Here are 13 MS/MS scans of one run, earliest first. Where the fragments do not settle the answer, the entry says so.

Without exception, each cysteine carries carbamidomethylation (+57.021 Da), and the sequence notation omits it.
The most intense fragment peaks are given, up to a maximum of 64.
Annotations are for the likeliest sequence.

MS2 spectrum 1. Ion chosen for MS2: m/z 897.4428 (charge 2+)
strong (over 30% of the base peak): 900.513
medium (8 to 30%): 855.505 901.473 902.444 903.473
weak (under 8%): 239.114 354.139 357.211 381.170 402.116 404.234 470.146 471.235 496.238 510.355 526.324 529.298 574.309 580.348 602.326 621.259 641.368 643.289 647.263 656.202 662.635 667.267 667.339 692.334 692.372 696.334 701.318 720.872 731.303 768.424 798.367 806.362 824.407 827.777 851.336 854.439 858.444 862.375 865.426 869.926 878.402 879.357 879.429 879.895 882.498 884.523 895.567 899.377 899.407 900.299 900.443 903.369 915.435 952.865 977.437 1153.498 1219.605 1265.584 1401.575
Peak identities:
- y5, 529.30
- y13^2, 720.87
- b2, 239.11
- b3, 354.14
- b11, 1265.58
- y9-NH3^2, 496.24
Shortlist:
1. THDITFANHDLPEVGK	90%
Calculated monoisotopic mass: 1792.8744 Da; Matched intensity: 7%

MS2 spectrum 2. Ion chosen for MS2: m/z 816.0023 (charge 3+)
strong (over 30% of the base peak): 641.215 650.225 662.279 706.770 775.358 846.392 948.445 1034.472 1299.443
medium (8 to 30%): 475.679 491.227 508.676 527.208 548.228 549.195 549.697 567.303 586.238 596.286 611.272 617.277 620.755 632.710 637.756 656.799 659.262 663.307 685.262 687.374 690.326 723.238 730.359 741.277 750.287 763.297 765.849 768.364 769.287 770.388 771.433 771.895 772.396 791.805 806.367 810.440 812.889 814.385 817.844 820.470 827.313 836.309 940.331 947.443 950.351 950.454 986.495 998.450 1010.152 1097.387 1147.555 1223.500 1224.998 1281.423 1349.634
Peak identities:
- y4, 548.23
- y5, 662.28
- y6, 775.36
- y7, 846.39
- y8, 947.44
- y9, 1034.47
- y10, 1147.56
- b7, 836.31
- b8, 950.35
- b8^2, 475.68
- b9, 1097.39
- b9^2, 549.20
- b11, 1299.44
- b11^2, 650.23
- b12^2, 706.77
- b13^2, 750.29
- b11-H2O, 1281.42
- b11-H2O^2, 641.22
- b13-H2O^2, 741.28
- b14-H2O^2, 791.81
- b15-H2O^2, 827.31
- parent^2, 1223.50
- b9^2+i, 549.70
Shortlist:
1. (ac)-SNDKDSM(ox)NM(ox)SDLSTALNEEDR	99%
Calculated monoisotopic mass: 2444.9908 Da; Matched intensity: 58%

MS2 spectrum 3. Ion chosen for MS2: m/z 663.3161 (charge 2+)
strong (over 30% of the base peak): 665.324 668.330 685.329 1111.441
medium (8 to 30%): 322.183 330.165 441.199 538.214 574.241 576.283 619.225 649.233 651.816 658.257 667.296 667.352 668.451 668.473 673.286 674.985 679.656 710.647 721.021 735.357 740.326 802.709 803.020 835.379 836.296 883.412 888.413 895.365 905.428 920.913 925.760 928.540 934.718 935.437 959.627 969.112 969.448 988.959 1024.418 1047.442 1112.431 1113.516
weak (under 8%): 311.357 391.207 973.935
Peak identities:
- y5, 576.28
- b3, 391.21
- b9, 935.44
Shortlist:
1. RFSGSSQQGVCI	90%
Calculated monoisotopic mass: 1324.6194 Da; Matched intensity: 4%; From protein: Uncharacterized protein (At3g46616, A0A654FDD7)

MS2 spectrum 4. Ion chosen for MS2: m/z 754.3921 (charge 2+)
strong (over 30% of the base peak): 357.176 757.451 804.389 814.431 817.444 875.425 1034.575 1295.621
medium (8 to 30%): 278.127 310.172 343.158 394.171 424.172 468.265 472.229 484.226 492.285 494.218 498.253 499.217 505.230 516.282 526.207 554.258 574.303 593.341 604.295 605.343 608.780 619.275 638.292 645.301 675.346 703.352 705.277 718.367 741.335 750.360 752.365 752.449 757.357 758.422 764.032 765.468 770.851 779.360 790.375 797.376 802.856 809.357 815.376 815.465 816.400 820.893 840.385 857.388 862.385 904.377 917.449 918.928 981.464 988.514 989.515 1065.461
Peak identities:
- y5, 574.30
- y6, 675.35
- y7, 804.39
- y8, 875.43
- y9, 988.51
- y12, 1295.62
Shortlist:
1. VIGSYLAETPVACK	90%
Calculated monoisotopic mass: 1506.7752 Da; Matched intensity: 14%

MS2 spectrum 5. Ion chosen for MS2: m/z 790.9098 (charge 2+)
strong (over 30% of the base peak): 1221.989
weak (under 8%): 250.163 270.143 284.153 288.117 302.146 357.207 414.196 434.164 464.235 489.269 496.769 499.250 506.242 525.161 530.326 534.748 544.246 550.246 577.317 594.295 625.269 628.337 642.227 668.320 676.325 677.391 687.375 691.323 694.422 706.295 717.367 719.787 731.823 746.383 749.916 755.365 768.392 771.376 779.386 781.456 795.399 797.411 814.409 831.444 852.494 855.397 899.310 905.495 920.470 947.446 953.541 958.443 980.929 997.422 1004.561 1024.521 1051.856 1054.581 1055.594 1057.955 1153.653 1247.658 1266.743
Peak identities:
- y4, 464.24
- y5, 577.32
- y8, 905.50
- y9, 1004.56
- y11, 1247.66
- b6, 676.33
Shortlist:
1. VYADQVSQLLSTEK	90%
Calculated monoisotopic mass: 1579.8094 Da; Matched intensity: 8%

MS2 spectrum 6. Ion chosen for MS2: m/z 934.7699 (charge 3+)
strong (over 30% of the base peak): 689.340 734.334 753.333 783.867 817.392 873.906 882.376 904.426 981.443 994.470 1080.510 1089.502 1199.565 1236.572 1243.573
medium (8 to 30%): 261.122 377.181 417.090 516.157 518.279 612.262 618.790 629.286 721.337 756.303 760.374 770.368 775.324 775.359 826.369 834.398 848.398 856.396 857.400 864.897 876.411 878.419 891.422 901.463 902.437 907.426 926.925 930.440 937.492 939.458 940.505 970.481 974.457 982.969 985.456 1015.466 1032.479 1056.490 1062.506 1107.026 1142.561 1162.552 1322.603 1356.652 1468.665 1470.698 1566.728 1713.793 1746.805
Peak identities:
- y6, 689.34
- y7, 760.37
- y8, 817.39
- y9, 904.43
- y10, 1032.48
- y11, 1089.50
- y12, 1236.57
- y12^2, 618.79
- y16^2, 856.40
- y18^2, 982.97
- y20^2, 1107.03
- y22^2, 1199.57
- b9, 994.47
- b13^2, 734.33
- b14, 1566.73
- b14^2, 783.87
- b15, 1713.79
- b15^2, 857.40
- y18-NH3^2, 974.46
- y21-NH3^2, 1162.55
- b14-NH3^2, 775.36
- b15-H2O^2, 848.40
- internal PY, 261.12
- internal QTF, 377.18
Shortlist:
1. SGPYGQTFRPDNFVFGQSGAGNNWAK	99%
Calculated monoisotopic mass: 2801.2946 Da; Matched intensity: 49%

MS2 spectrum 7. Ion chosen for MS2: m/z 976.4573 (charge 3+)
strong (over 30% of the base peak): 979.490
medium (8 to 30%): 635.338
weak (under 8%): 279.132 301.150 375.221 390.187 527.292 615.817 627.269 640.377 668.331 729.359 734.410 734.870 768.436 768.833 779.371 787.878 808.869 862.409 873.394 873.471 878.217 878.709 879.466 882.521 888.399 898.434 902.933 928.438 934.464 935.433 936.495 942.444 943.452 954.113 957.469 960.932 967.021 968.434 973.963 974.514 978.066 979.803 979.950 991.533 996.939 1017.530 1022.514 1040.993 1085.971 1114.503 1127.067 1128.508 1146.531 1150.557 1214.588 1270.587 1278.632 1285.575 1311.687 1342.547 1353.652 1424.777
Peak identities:
- y3, 375.22
- y5, 635.34
- y6, 734.41
- y9, 1022.51
- y10, 1150.56
- y11, 1278.63
- y21-NH3^2, 1146.53
- b11-H2O, 888.40
Shortlist:
1. GASGSATSSTVSEIDEGIQQSSNVPYIDK	60%
Probable second peptide in the scan: NSVGLTQQEILQLPTGPR, charge 2, m/z 976.03; its peaks: b3 301.15, y5 527.29, y6 640.38, y7 768.44, b12 1311.69, b13 1424.78

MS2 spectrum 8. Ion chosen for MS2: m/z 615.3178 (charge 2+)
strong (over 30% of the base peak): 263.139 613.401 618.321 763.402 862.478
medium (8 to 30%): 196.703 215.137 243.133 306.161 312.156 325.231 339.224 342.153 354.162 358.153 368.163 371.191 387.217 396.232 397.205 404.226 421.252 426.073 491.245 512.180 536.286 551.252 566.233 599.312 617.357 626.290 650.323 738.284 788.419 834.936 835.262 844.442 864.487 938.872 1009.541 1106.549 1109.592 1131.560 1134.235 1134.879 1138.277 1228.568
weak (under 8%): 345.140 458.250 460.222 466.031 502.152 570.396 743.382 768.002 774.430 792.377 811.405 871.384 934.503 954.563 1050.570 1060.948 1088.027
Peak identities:
- y3, 421.25
- y4, 536.29
- y5, 650.32
- y6, 763.40
- y7, 862.48
- y8, 1009.54
- b3, 368.16
- y3-NH3, 404.23
Shortlist:
1. GYFVLNDVFR	99%
Calculated monoisotopic mass: 1228.6241 Da; Matched intensity: 22%

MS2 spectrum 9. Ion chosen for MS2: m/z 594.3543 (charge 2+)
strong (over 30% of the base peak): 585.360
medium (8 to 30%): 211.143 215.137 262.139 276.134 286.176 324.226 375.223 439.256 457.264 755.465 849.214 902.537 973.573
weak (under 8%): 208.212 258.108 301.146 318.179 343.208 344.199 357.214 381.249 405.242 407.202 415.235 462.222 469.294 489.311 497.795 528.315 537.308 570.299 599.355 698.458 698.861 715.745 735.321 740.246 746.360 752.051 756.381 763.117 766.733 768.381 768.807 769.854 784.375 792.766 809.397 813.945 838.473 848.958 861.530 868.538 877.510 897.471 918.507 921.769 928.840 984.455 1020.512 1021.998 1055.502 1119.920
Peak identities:
- y2, 262.14
- y3, 375.22
- y5, 585.36
- y7, 755.47
- y8, 902.54
- y9, 973.57
- b2, 215.14
- b3, 286.18
- y3-H2O, 357.21
- b4-H2O, 415.24
- internal IP, 211.14
- internal AFG, 276.13
- internal FGI, 318.18
- internal IPI, 324.23
- internal GIPI, 381.25
- internal PIID, 439.26
Shortlist:
1. TLAFGIPIIDK	99%
Calculated monoisotopic mass: 1186.6962 Da; Matched intensity: 60%

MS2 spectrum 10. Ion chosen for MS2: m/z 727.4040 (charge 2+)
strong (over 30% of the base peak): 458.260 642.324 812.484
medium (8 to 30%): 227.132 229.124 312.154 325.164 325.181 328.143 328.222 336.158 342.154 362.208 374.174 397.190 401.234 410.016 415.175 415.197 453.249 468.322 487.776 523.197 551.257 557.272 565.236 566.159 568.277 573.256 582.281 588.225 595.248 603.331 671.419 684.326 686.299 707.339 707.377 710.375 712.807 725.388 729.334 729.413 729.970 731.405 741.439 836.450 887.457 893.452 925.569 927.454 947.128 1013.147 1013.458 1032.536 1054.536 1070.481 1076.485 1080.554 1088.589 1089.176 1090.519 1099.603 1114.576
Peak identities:
- y4, 458.26
- y8, 812.48
- y9, 925.57
- b3, 415.20
- b5, 642.32
- b3-H2O, 397.19
- internal PVD, 312.15
Shortlist:
1. EVWNIAAVIPVDK	90%
Calculated monoisotopic mass: 1452.7977 Da; Matched intensity: 21%

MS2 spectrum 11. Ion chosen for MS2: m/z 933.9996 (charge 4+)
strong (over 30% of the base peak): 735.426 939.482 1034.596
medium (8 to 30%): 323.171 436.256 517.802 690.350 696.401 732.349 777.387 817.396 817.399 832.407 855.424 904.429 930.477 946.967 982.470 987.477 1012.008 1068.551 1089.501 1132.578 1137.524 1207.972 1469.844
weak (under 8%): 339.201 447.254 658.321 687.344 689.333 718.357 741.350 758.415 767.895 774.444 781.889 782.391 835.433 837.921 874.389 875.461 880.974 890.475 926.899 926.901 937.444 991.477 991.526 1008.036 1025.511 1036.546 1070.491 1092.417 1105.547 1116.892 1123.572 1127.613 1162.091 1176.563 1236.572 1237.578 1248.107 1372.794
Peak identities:
- y6, 696.40
- y9, 1034.60
- y9^2, 517.80
- y12, 1372.79
- y13, 1469.84
- y13^2, 735.43
- b5, 658.32
- b7, 874.39
- b8, 987.48
- b17^2, 1012.01
- b18^2, 1068.55
- b19^2, 1132.58
- b19-H2O^2, 1123.57
- internal QPP, 323.17
- internal IQP, 339.20
- internal IQPP, 436.26
Shortlist:
1. LTWEQSELPVSRPEEIQIQPPQLPLQPQQPVK	90%
Calculated monoisotopic mass: 3731.9887 Da; Matched intensity: 43%
Probable second peptide in the scan: SGPFGQIFRPDNFVFGQSGAGNNWAK, charge 3, m/z 933.45; its peaks: b7 687.34, y6 689.33, y8 817.40, y9 904.43, y11 1089.50, y12 1236.57

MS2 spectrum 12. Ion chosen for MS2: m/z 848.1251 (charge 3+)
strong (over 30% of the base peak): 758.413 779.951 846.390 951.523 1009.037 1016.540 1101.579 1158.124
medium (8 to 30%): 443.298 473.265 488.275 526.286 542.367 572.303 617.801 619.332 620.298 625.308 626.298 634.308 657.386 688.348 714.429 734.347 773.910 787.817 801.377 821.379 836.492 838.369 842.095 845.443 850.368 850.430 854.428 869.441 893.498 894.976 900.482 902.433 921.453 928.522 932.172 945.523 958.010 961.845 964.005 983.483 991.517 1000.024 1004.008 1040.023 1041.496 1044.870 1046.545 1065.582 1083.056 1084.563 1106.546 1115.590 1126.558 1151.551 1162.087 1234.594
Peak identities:
- y4, 443.30
- y5, 542.37
- y6, 657.39
- y14^2, 773.91
- y16^2, 894.98
- y17^2, 951.52
- y19^2, 1101.58
- y20^2, 1158.12
- y18-NH3^2, 1000.02
- b9-H2O, 1065.58
Shortlist:
1. INLWNLEISNQSFNIVDVKPAK	90%
Calculated monoisotopic mass: 2541.3591 Da; Matched intensity: 23%

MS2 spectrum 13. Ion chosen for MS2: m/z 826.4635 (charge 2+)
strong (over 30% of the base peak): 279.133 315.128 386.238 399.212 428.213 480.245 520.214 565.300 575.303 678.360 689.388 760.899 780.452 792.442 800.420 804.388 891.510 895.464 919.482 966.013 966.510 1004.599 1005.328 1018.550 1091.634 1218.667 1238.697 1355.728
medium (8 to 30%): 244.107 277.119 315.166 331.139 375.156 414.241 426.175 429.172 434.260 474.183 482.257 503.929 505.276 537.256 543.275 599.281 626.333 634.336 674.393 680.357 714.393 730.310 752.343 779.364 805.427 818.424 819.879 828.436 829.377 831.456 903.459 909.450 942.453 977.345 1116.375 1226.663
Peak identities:
- y4, 434.26
- y8, 792.44
- y9, 891.51
- y10, 1004.60
- y11, 1091.63
- y12, 1238.70
- b3, 315.17
- b4, 414.24
- b12, 1218.67
- y6-NH3, 575.30
- a4, 386.24
Shortlist:
1. SLNVFSLVISGTSSLK	90%
Calculated monoisotopic mass: 1650.9192 Da; Matched intensity: 21%

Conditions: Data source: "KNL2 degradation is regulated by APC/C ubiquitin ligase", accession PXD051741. Sample from Arabidopsis thaliana. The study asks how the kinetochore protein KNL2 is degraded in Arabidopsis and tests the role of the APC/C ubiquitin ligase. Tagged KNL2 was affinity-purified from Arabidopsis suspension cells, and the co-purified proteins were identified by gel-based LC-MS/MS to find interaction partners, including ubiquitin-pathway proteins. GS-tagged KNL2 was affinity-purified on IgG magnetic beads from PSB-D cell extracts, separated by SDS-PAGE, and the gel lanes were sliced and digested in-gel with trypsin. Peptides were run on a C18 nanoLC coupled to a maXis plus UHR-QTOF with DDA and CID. The sample: extract: IgG bead affinity purification, in-gel tryptic digest. Protein cleavage by trypsin. Tandem mass spectra were obtained on maXis.